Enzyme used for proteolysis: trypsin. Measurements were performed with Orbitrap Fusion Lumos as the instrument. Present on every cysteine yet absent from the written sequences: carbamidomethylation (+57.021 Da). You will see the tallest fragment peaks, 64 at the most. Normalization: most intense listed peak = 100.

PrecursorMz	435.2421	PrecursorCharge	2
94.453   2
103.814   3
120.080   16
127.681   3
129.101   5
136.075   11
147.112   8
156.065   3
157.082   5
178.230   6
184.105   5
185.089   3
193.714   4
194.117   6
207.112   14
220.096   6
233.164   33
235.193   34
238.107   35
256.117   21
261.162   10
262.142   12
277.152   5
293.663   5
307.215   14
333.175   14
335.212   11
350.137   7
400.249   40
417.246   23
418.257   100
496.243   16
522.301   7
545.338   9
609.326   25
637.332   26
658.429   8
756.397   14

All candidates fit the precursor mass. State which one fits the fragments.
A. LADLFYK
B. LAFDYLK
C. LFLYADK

Option C.

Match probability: 99%
What each peak is:
147.112 y1
262.142 y2
333.175 y3
496.243 y4
609.326 y5
756.397 y6
261.162 b2
233.164 a2
350.137 internal YAD
120.080 immonium F
136.075 immonium Y